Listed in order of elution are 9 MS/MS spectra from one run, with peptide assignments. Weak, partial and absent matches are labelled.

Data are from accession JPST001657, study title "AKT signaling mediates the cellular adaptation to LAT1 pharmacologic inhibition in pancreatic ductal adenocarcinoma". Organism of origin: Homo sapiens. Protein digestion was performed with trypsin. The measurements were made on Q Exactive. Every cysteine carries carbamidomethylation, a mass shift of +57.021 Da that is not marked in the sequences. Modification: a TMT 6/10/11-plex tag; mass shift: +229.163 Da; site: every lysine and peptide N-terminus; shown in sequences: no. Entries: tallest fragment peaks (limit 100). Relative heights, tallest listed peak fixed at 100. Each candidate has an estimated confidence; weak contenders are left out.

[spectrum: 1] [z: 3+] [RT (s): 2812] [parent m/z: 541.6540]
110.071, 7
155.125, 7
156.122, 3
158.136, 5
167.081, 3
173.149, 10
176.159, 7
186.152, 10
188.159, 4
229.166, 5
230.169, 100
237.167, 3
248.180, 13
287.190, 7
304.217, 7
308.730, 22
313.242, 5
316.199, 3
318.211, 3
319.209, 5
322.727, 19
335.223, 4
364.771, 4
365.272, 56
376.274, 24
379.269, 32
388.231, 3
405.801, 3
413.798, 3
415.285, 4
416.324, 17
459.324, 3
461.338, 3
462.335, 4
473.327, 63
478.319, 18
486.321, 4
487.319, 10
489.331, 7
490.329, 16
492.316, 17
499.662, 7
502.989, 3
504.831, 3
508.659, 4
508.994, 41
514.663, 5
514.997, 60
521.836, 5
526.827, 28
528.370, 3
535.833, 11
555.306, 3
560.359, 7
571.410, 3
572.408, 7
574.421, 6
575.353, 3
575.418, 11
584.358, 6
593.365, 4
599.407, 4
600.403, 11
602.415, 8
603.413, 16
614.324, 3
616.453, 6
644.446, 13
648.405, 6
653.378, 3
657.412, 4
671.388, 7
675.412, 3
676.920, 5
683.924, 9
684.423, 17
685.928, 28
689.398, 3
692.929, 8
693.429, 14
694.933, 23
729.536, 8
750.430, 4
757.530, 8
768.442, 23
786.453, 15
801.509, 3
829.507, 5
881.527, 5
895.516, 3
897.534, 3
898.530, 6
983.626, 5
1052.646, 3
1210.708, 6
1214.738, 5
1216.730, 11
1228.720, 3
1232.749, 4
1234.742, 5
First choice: GKLPES(+79.97)PK
Certainty: very high, 99%
Calculated mass: 1621.9413 Da
Matched intensity: 38%
From protein: Nucleolar transcription factor 1 (UBTF, P17480)
Position in protein: 479-486
Species: Homo sapiens
Annotation:
- y(1), 376.274
- y(2), 473.327
- y(2)++, 237.167
- b(1), 287.190
- b(2), 644.446
- b(2)++, 322.727
- b(3), 757.530
- b(3)++, 379.269
- b(5), 983.626
- b(5)++, 492.316
- y(4)-H3PO4, 671.388
- y(5)-H3PO4, 768.442
- y(6)-H3PO4, 881.527
- b(6)-H3PO4, 1052.646
- b(6)-H3PO4++, 526.827
- b(7)-H3PO4++, 575.353
- a(2), 616.453
- a(3), 729.536
- parent-H3PO4+++, 508.994
- cleaved tag, 230.169

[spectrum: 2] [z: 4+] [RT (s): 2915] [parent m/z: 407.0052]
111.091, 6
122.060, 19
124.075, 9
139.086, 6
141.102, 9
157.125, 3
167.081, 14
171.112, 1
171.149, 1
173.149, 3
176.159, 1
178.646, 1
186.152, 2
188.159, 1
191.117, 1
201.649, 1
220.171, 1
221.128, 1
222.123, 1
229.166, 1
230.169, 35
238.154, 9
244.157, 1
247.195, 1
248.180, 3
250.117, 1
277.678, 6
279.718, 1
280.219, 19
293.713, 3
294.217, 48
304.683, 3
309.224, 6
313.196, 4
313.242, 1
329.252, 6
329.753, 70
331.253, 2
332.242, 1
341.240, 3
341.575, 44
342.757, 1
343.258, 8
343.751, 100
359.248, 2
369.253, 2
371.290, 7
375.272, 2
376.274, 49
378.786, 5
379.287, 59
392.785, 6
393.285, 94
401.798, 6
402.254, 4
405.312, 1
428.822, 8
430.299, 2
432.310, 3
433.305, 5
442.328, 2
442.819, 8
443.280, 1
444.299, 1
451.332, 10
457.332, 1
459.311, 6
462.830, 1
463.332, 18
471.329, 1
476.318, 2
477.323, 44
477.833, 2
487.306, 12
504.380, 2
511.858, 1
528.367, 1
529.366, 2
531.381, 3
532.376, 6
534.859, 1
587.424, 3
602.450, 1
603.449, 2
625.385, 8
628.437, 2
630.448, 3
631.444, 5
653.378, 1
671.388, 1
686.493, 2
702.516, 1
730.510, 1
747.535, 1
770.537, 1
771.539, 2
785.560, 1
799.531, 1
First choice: KVVVS(+79.97)PTK
Certainty: high, 95%
Calculated mass: 1623.9933 Da
Matched intensity: 45%
From protein: Nucleolin (NCL, P19338)
Position in protein: 63-70
Species: Homo sapiens
Annotation:
- y(1), 376.274
- y(2), 477.323
- b(1), 587.424
- b(1)++, 294.217
- b(2), 686.493
- b(2)++, 343.751
- b(3), 785.560
- b(3)++, 393.285
- b(4)++, 442.819
- y(1)-NH3, 359.248
- y(2)-H2O, 459.311
- cleaved tag, 230.169

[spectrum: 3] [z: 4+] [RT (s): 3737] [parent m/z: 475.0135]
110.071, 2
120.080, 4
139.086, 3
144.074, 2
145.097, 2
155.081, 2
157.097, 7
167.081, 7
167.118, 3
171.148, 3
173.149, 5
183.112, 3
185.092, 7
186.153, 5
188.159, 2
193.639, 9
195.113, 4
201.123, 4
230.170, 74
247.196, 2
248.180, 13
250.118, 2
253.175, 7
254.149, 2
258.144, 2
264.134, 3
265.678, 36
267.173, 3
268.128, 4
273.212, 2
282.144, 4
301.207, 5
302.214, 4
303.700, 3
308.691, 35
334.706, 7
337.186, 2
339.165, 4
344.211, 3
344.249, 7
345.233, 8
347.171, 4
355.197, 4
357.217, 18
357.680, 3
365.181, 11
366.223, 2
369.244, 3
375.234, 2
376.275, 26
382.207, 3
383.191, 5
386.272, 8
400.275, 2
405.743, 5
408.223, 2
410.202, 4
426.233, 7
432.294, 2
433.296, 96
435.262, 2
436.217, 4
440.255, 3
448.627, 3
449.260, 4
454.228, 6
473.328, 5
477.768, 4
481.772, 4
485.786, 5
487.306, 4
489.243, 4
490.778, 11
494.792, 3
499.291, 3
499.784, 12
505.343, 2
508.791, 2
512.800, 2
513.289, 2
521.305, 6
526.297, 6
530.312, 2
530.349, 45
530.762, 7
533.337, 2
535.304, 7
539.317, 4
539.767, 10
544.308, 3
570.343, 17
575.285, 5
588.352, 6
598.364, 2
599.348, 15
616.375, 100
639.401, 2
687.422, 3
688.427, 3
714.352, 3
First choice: RFT(+79.97)PPSTALSPGK
Certainty: very high, 99%
Calculated mass: 1896.0276 Da
Matched intensity: 68%
From protein: Runt-related transcription factor 1 (RUNX1, Q01196)
Position in protein: 12-24
Species: Homo sapiens
Annotation:
- y(1), 376.275
- y(2), 433.296
- y(3), 530.349
- y(3)++, 265.678
- b(1), 386.272
- b(1)++, 193.639
- b(2), 533.337
- b(2)++, 267.173
- b(3), 714.352
- b(3)++, 357.680
- b(3)-H3PO4, 616.375
- b(3)-H3PO4++, 308.691
- b(4)-H3PO4++, 357.217
- b(5)-H3PO4++, 405.743
- b(6)-H3PO4++, 449.260
- b(6)-H2O++, 489.243
- b(7)-H3PO4++, 499.784
- b(7)-H2O++, 539.767
- b(8)-H3PO4++, 535.304
- b(8)-H2O++, 575.285
- a(2), 505.343
- internal-PG, 155.081
- internal-PS-CO, 157.097
- internal-PS-H2O, 167.081
- internal-PP-CO, 167.118
- internal-LS-H2O, 183.112
- internal-PS, 185.092
- internal-PP, 195.113
- internal-LS, 201.123
- internal-PPS-H2O, 264.134
- internal-PPS, 282.144
- internal-LSPG, 355.197
- internal-PPST, 383.191
- internal-PPSTA, 454.228
- F immonium, 120.080
- cleaved tag, 230.170

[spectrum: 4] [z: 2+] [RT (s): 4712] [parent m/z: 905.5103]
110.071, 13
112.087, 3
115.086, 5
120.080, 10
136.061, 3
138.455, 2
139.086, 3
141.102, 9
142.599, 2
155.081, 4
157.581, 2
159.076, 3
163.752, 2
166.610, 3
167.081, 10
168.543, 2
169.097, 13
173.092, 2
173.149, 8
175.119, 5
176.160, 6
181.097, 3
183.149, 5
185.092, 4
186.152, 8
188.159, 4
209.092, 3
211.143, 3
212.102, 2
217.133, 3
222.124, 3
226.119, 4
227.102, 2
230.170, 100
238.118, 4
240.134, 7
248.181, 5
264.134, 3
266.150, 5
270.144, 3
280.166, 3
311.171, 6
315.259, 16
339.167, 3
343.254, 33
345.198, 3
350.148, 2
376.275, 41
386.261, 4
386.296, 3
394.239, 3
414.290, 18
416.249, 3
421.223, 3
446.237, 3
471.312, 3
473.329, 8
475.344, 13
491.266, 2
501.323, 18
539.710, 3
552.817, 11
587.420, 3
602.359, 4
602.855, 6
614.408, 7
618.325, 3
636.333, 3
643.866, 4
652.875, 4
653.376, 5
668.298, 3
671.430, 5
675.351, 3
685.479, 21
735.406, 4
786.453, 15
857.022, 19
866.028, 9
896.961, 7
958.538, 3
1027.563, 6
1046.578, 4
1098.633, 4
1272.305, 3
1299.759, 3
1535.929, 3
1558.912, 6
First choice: LASLGDTAS(+79.97)PLVK
Certainty: very high, 98%
Calculated mass: 1809.0055 Da
Matched intensity: 48%
From protein: Rho GTPase-activating protein 11A (ARHGAP11A, Q6P4F7)
Position in protein: 860-872
Species: Homo sapiens
Annotation:
- y(1), 376.275
- y(2), 475.344
- y(4), 685.479
- b(1), 343.254
- b(2), 414.290
- b(3), 501.323
- b(4), 614.408
- b(5), 671.430
- b(6), 786.453
- b(8), 958.538
- y(9)-H3PO4, 1098.633
- b(9)-H3PO4, 1027.563
- a(1), 315.259
- a(2), 386.296
- a(3), 473.329
- cleaved tag, 230.170

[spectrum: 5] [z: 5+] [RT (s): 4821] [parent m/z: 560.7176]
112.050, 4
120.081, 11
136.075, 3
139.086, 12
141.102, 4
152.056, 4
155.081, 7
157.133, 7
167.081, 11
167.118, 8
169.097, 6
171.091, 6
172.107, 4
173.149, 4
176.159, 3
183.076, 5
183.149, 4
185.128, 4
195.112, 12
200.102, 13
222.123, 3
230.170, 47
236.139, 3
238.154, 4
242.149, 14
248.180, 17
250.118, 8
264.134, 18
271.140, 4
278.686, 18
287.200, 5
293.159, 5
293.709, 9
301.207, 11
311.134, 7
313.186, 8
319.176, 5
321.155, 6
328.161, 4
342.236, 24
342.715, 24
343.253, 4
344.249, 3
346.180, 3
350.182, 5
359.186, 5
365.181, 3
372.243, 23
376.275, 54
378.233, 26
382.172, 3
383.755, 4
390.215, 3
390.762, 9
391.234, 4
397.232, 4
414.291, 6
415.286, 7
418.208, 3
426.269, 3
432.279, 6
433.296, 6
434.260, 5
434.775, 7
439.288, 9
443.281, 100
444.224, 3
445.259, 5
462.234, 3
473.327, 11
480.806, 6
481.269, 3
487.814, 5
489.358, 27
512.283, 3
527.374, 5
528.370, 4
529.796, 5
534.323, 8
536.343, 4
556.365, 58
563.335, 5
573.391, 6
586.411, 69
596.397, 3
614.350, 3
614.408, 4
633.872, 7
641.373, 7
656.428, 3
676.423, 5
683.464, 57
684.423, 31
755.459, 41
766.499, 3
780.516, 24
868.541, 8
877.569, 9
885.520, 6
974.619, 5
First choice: AAALQALQAQAPTS(+79.97)PPPPPPPLK
Certainty: moderate, 80%
Competing matches: AAALQALQAQAPT(+79.97)SPPPPPPPLK (very low, 15%)
These differ only in where the modification sits.
From protein: Zinc finger protein 579 (ZNF579, Q8NAF0)
Position in protein: 470-492
Species: Homo sapiens
Annotation (best match):
- y(1), 376.275
- y(2), 489.358
- y(3), 586.411
- y(3)++, 293.709
- y(4), 683.464
- y(4)++, 342.236
- y(5), 780.516
- y(5)++, 390.762
- y(6), 877.569
- y(6)++, 439.288
- y(7), 974.619
- y(7)++, 487.814
- y(8)++, 536.343
- b(1), 301.207
- b(2), 372.243
- b(3), 443.281
- b(4), 556.365
- b(5), 684.423
- b(6), 755.459
- b(7), 868.541
- a(2), 344.249
- a(3), 415.286
- a(4), 528.370
- a(5), 656.428
- internal-AP-CO, 141.102
- internal-AL-CO, 157.133
- internal-PP-CO, 167.118
- internal-AP, 169.097
- internal-QA-CO, 172.107
- internal-AL, 185.128
- internal-PP, 195.112
- internal-QA, 200.102
- internal-LQ, 242.149
- internal-AQA, 271.140
- internal-ALQ, 313.186
- internal-QAQ, 328.161
- internal-LQAL, 426.269
- cleaved tag, 230.170

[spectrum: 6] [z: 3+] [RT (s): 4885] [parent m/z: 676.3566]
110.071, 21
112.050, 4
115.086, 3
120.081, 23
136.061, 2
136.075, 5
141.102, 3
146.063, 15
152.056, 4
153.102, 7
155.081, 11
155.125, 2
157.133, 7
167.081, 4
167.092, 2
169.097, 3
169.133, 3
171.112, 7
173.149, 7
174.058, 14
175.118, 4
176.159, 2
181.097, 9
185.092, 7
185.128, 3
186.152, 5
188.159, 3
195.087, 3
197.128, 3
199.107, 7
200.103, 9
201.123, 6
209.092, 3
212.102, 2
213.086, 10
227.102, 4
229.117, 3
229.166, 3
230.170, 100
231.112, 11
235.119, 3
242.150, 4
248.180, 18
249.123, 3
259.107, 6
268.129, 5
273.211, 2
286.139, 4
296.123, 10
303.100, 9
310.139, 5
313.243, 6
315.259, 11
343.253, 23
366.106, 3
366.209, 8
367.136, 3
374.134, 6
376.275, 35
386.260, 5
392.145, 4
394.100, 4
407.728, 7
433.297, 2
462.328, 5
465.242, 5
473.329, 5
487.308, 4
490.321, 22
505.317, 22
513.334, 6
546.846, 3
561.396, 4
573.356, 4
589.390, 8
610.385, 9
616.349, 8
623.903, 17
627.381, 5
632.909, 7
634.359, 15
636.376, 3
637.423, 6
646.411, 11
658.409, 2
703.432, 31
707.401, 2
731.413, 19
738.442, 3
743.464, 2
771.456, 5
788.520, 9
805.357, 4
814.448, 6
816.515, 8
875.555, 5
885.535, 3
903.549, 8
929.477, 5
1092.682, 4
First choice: IFVGGLSPDT(+79.97)PEEK
Certainty: very high, 99%
Calculated mass: 2026.0430 Da
Matched intensity: 50%
From protein: Heterogeneous nuclear ribonucleoprotein D0 (HNRNPD, Q14103)
Position in protein: 184-197
Species: Homo sapiens
Annotation:
- y(1), 376.275
- y(2), 505.317
- y(3), 634.359
- y(4), 731.413
- y(4)++, 366.209
- b(1), 343.253
- b(2), 490.321
- b(3), 589.390
- b(4), 646.411
- b(5), 703.432
- b(6), 816.515
- b(7), 903.549
- y(2)-H2O, 487.308
- y(3)-H2O, 616.349
- y(5)-H3PO4, 814.448
- y(5)-H3PO4++, 407.728
- y(6)-H3PO4, 929.477
- y(6)-H3PO4++, 465.242
- b(7)-H2O, 885.535
- a(1), 315.259
- a(2), 462.328
- a(3), 561.396
- a(6), 788.520
- a(7), 875.555
- internal-PDT(+79.97), 394.100
- F immonium, 120.081
- cleaved tag, 230.170

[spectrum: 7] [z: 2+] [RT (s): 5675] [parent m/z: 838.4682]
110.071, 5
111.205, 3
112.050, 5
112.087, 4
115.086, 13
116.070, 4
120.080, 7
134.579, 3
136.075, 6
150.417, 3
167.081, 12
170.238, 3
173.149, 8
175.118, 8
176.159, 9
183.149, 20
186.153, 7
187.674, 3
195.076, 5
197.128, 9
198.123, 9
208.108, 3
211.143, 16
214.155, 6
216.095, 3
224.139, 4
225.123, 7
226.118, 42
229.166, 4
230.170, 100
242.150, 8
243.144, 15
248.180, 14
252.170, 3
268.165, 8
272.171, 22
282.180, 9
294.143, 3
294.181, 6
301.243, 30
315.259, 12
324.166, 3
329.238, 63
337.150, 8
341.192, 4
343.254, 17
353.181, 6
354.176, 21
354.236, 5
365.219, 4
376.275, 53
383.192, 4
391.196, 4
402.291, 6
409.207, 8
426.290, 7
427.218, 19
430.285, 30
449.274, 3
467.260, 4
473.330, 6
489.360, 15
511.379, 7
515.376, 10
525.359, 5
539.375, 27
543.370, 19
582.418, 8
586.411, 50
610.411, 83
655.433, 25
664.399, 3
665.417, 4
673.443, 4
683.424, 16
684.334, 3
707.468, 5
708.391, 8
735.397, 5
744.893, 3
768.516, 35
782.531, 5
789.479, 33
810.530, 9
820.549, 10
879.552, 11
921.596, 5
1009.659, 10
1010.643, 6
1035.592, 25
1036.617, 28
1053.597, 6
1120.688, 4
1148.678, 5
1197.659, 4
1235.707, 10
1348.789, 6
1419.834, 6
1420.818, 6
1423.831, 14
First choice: LSLPGLLSQVS(+79.97)PR
Certainty: very high, 98%
Calculated mass: 1674.9273 Da
Matched intensity: 26%
From protein: Alsin (ALS2, Q96Q42)
Position in protein: 482-494
Species: Homo sapiens
Annotation:
- y(1), 175.118
- y(2), 272.171
- b(1), 343.254
- b(2), 430.285
- b(3), 543.370
- b(6), 810.530
- b(8), 1010.643
- y(3)-H3PO4, 341.192
- y(10)-H3PO4, 1035.592
- y(11)-H3PO4, 1148.678
- y(12)-H3PO4, 1235.707
- b(3)-H2O, 525.359
- b(9)-H2O, 1120.688
- a(1), 315.259
- a(2), 402.291
- a(3), 515.376
- a(6), 782.531
- parent-H3PO4++, 789.479
- R-NH3 immonium, 112.087
- cleaved tag, 230.170

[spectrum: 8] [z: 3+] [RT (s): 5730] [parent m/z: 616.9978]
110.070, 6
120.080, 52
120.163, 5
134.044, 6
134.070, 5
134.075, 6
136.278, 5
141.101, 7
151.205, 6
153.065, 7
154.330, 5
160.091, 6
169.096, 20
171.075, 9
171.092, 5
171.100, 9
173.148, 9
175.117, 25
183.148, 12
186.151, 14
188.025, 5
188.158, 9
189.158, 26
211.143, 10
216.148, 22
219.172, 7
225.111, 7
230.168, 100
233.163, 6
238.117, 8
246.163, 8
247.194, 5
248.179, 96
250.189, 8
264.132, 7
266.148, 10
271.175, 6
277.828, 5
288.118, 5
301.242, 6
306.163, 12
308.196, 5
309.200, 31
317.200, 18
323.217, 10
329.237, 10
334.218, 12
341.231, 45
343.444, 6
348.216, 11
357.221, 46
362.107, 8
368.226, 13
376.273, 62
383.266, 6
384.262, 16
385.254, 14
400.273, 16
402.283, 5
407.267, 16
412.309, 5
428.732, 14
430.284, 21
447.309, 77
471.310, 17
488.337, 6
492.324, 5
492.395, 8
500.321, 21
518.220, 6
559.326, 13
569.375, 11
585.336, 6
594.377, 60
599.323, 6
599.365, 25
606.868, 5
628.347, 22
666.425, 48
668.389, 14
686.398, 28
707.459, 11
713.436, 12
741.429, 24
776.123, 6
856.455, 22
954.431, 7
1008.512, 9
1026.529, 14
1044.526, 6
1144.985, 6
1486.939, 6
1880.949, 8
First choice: SLES(+79.97)LDTSLFAK
Certainty: very high, 99%
Calculated mass: 1847.9687 Da
Matched intensity: 33%
From protein: Splicing factor 3A subunit 3 (SF3A3, Q12874)
Position in protein: 292-303
Species: Homo sapiens
Annotation:
- y(1), 376.273
- y(2), 447.309
- y(3), 594.377
- y(4), 707.459
- b(1), 317.200
- b(2), 430.284
- b(3), 559.326
- b(6), 954.431
- b(4)-H3PO4, 628.347
- b(5)-H3PO4, 741.429
- b(6)-H3PO4, 856.455
- b(8)-H3PO4, 1044.526
- F immonium, 120.080
- cleaved tag, 230.168

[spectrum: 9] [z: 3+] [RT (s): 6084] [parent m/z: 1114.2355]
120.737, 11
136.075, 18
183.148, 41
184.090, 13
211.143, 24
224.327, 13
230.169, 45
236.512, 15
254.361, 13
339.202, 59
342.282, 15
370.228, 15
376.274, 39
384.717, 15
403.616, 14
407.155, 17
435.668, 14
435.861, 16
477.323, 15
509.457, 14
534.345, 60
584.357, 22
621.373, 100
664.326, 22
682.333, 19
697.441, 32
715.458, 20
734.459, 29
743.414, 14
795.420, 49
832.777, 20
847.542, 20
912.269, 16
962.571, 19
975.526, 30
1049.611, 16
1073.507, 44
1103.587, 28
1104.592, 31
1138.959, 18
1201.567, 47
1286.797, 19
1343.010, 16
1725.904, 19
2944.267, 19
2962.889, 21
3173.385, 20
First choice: S(+79.97)ATLLYDQPLQVFTGSSSSSDLISGTK
Certainty: high, 90%
Competing matches: SAT(+79.97)LLYDQPLQVFTGSSSSSDLISGTK (very low, 10%)
These differ only in where the modification sits.
Calculated mass: 3339.6893 Da
Matched intensity: 70%
From protein: Erbin (ERBIN, Q96RT1)
Position in protein: 915-941
Species: Homo sapiens
Annotation (best match):
- y(1), 376.274
- y(2), 477.323
- y(3), 534.345
- y(4), 621.373
- y(5), 734.459
- y(6), 847.542
- y(7), 962.571
- y(8), 1049.611
- b(4), 682.333
- b(5), 795.420
- b(7), 1073.507
- b(8), 1201.567
- b(2)-H3PO4, 370.228
- b(4)-H3PO4, 584.357
- b(4)-H2O, 664.326
- b(5)-H3PO4, 697.441
- b(7)-H3PO4, 975.526
- b(8)-H3PO4, 1103.587
- internal-PL-CO, 183.148
- internal-PL, 211.143
- internal-QPL, 339.202
- internal-YDQ, 407.155
- Y immonium, 136.075
- cleaved tag, 230.169
- b(8)-H3PO4 isotope, 1104.592